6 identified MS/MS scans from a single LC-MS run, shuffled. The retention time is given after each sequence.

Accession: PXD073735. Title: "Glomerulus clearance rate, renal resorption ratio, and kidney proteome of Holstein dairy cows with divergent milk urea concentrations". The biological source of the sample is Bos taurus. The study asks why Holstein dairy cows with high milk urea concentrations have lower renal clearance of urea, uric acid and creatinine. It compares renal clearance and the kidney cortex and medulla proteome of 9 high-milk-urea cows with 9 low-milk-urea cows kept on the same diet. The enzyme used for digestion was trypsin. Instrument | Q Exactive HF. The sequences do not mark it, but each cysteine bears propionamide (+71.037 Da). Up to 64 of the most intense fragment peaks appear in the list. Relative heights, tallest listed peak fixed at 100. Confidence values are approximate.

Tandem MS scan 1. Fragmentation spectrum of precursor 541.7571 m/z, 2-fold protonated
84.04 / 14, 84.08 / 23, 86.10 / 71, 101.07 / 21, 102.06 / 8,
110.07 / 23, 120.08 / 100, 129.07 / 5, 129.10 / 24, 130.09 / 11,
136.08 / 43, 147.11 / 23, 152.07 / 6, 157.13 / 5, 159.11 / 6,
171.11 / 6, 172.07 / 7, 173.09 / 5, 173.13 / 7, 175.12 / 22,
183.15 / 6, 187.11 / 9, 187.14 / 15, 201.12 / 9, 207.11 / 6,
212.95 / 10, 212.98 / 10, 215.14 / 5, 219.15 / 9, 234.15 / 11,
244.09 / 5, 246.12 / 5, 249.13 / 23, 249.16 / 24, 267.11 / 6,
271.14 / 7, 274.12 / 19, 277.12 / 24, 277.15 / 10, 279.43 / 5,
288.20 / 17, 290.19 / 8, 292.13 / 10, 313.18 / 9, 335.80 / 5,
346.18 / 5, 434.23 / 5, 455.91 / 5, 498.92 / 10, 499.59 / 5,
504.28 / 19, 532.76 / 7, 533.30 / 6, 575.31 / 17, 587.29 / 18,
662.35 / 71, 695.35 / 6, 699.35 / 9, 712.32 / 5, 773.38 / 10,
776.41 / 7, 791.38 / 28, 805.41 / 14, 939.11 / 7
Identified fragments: y_1 +R 175.12 | y_2 +L 288.20 | y_4 +SE 504.28 | y_5 +A 575.31 | y_6 +S 662.35 | y_7 +E 791.38 | b_3 +GSF 292.13 | y_7-H2O 773.38 | b_3-H2O 274.12 | precursor-H2O 2+ 532.76 | internal FE 277.12 | immonium E-H2O 84.04 | immonium L/I 86.10 | immonium E 102.06 | immonium F 120.08
Rank 1: GSFESASELR - 99%
Eluted at 36.9 min

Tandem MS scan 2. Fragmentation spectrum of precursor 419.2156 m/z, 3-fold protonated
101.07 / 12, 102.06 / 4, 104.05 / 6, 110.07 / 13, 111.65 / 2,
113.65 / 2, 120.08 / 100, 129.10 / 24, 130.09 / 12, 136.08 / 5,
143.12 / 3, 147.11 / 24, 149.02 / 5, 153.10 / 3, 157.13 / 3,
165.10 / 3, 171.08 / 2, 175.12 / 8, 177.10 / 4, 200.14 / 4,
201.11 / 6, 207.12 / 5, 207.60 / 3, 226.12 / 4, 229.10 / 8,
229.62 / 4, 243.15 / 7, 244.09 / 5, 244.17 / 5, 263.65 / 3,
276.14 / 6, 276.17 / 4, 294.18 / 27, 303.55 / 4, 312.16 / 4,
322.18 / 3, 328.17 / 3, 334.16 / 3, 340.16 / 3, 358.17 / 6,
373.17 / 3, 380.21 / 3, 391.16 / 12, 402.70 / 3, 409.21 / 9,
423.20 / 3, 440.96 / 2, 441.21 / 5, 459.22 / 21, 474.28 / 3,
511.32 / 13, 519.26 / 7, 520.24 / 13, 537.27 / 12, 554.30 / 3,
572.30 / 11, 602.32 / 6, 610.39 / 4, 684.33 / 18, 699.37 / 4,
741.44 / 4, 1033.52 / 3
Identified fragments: y_1 +K 147.11 | y_2 +F 294.18 | y_3 +D 409.21 | y_4 +Q 537.27 | y_5 +F 684.33 | b_2 +NK 243.15 | b_3 +D 358.17 | b_4 +T 459.22 | b_5 +L 572.30 | y_1-H2O 129.10 | y_1-NH3 130.09 | y_2-H2O 276.17 | y_4-H2O 519.26 | y_4-NH3 520.24 | y_5-NH3 2+ 334.16 | b_2-NH3 226.12 | b_3-H2O 340.16 | b_3-NH3 2+ 171.08 | b_4-H2O 441.21 | b_5-H2O 554.30 | internal QD 244.09 | internal FQ 276.14 | internal FQD 391.16 | immonium Q 101.07 | immonium F 120.08
Rank 1: NKDTLFQDFK - 99%
Eluted at 55.1 min

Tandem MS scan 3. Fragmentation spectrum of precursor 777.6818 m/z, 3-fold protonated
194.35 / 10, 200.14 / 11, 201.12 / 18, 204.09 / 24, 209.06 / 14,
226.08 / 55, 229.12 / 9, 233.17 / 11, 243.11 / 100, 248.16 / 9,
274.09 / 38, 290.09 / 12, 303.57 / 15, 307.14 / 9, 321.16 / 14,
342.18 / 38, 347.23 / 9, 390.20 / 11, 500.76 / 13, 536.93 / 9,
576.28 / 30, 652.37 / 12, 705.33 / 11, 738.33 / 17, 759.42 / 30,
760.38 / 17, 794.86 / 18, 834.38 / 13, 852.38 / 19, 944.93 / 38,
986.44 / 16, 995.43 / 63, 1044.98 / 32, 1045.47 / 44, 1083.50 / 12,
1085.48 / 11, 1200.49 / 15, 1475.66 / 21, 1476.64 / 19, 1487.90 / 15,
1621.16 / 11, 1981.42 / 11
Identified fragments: y_2 +CK 321.16 | y_5 +GPT 576.28 | y_6 +E 705.33 | y_7 +E 834.38 | y_9 +NH 1085.48 | y_10 +D 1200.49 | y_12 +FQ 1475.66 | y_12 2+ 738.33 | y_13 2+ +I 794.86 | y_14 2+ +D 852.38 | y_16 2+ +GQ 944.93 | y_17 2+ +T 995.43 | y_18 2+ +V 1044.98 | b_2 +NQ 243.11 | b_3 +V 342.18 | b_2-NH3 226.08 | b_9-NH3 986.44 | internal VT 201.12 | internal DI 229.12
Rank 1: NQVTGQDIFQDNHEEGPTCK - 99%
Eluted at 45.4 min

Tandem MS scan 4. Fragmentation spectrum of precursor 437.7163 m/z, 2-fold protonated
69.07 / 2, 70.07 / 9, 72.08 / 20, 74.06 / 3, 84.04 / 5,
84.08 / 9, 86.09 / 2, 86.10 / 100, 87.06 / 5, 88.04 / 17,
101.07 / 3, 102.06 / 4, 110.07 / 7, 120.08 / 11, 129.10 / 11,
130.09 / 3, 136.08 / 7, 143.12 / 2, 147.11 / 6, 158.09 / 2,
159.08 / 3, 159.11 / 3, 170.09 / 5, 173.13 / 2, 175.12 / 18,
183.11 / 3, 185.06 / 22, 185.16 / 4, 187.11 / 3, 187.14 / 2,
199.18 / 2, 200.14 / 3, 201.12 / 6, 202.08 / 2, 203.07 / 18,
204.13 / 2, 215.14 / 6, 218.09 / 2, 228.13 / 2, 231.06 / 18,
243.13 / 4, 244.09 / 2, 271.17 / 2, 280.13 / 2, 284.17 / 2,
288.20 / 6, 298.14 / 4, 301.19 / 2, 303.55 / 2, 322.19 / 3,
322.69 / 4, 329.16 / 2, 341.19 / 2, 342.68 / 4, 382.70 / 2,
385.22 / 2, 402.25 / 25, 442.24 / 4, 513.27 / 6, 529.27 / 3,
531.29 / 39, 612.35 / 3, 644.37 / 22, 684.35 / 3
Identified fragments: y_1 +R 175.12 | y_2 +I 288.20 | y_3 +N 402.25 | y_4 +E 531.29 | y_5 +L 644.37 | y_5 2+ 322.69 | b_2 +DD 231.06 | y_1-NH3 158.09 | y_2-NH3 271.17 | y_3-NH3 385.22 | y_4-H2O 513.27 | a_1 88.04 | a_2 203.07 | internal NI-CO 200.14 | internal LE-CO 215.14 | internal NI 228.13 | internal LE 243.13 | internal EN 244.09 | immonium E-H2O 84.04 | immonium L/I 86.10 | immonium N 87.06 | immonium E 102.06
Rank 1: DDLENIR - 98%
Apparently also in the isolation window: RGDIIGVQGNPGK [z=3] - y_1 147.11 | y_2 204.13 | y_3 301.19 | b_3 329.16 | b_4 442.24 | b_6 612.35
Eluted at 33.5 min

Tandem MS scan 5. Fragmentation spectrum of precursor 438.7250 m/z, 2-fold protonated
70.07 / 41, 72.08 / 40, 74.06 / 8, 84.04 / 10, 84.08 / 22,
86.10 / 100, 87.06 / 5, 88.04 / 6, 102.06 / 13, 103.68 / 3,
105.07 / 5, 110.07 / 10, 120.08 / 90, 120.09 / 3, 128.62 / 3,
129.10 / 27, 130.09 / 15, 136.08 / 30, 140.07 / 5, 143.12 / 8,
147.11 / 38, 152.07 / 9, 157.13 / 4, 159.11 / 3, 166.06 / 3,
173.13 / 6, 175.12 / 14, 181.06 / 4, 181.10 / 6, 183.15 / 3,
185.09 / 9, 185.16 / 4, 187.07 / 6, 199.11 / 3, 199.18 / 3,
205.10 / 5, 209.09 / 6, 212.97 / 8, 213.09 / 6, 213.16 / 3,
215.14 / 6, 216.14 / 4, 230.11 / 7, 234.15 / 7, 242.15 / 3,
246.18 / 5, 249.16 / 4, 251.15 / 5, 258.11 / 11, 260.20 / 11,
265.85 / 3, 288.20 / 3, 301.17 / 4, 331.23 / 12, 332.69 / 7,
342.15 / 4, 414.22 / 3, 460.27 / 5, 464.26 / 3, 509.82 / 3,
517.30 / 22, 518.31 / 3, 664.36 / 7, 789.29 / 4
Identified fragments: y_1 +K 147.11 | y_2 +I 260.20 | y_3 +A 331.23 | y_4 +E 460.27 | y_5 +G 517.30 | y_6 +F 664.36 | y_6 2+ 332.69 | b_2 +[Gln->pyro-Glu]-QT 213.09 | y_1-H2O 129.10 | y_1-NH3 130.09 | b_3-H2O 342.15 | a_1 84.04 | a_2 185.09 | internal GE 187.07 | internal FG 205.10 | internal GEA 258.11 | immonium T 74.06 | immonium K-NH3 84.08 | immonium L/I 86.10 | immonium E 102.06 | immonium F 120.08
Rank 1: [Gln->pyro-Glu]-QTFGEAIK - 99%
Eluted at 48.7 min

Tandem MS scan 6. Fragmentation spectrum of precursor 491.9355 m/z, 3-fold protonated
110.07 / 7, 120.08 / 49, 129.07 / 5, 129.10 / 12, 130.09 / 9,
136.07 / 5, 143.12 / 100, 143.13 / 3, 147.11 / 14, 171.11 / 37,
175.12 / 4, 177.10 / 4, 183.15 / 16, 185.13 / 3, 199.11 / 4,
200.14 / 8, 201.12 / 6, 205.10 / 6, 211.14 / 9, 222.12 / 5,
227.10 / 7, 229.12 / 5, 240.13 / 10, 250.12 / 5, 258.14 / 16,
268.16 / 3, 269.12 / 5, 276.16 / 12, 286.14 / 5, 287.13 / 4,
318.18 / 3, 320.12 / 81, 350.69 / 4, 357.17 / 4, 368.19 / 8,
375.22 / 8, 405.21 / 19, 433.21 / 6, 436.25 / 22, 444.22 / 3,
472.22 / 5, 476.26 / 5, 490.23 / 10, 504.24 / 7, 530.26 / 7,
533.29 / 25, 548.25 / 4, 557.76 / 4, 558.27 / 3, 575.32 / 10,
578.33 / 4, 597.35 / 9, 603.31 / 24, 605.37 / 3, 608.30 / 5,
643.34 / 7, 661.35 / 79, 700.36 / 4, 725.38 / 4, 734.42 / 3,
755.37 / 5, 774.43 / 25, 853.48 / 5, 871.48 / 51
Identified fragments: y_1 +K 147.11 | y_2 +E 276.16 | y_3 +V 375.22 | y_5 +GT 533.29 | y_7 +GA 661.35 | y_8 +L 774.43 | y_9 +P 871.48 | y_9 2+ 436.25 | b_2 +AV 171.11 | b_3 +F 318.18 | b_5 +GD 490.23 | b_6 +L 603.31 | b_7 +P 700.36 | y_1-H2O 129.10 | y_1-NH3 130.09 | y_2-H2O 258.14 | y_7-H2O 643.34 | y_9-H2O 853.48 | b_5-H2O 472.22 | a_2 143.12 | a_6 575.32 | internal GA 129.07 | internal FG-CO 177.10 | internal LP-CO 183.15 | internal TV 201.12 | internal FG 205.10 | internal LP 211.14 | internal DL 229.12 | internal PLG 268.16 | internal GDL 286.14 | internal GAGT 287.13 | internal FGD 320.12 | internal FGDL 433.21 | immonium F 120.08
Rank 1: AVFGDLPLGAGTVEK - 99%
Eluted at 74.9 min